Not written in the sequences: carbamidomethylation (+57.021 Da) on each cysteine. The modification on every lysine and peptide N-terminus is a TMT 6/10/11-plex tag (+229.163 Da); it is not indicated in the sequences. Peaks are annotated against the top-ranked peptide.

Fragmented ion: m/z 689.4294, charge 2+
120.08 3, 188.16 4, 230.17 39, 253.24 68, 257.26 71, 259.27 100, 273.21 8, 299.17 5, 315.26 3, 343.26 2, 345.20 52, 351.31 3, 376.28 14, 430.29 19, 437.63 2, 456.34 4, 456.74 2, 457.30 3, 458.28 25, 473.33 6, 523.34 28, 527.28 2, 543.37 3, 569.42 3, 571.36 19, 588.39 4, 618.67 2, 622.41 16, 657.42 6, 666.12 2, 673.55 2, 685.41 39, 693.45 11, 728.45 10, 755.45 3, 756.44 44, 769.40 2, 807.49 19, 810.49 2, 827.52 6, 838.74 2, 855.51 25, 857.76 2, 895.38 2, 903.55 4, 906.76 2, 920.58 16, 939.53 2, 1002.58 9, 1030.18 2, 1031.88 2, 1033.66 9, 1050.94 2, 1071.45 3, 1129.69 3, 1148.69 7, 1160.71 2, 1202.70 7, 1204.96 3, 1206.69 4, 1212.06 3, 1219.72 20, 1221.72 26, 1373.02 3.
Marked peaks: 120.08 [immonium F], 230.17 [tag ion], 299.17 [int. LNA], 345.20 [b1], 376.28 [y1], 430.29 [a2], 458.28 [b2], 523.34 [y2], 543.37 [a3], 571.36 [b3], 622.41 [y3], 657.42 [a4], 685.41 [b4], 693.45 [y4], 728.45 [a5], 756.44 [b5], 807.49 [y5], 827.52 [a6], 855.51 [b6], 903.55 [y6-NH3], 920.58 [y6], 1002.58 [b7], 1033.66 [y7]
Peptide call: DILNAVFK, 99%
Modifications: only the fixed ones
Chemical formula: C59[13C]8H110N12[15N]2O16
Precursor error: +0.7 ppm
Bond coverage: 7 of 7
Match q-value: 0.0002
From protein: non-specific serine/threonine protein kinase (MGAL_10B068449, A0A8B6CMY8)
Residues: 714-721
Organism: Mytilus galloprovincialis
Observed mass: 1376.844 Da
Residues the ladder does not order: none

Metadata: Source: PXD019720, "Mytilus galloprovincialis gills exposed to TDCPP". Material from Mytilus galloprovincialis was analysed. Conditions of this sample: run type: fraction series; material: gills; mixed conditions: control, solvent control (acetone) and TDCPP 10 µg/L at 7 and 28 days; extract: high pH reversed-phase peptide fraction; fraction: fraction 7. Digestion enzyme: trypsin. MS instrument: LTQ Orbitrap Elite.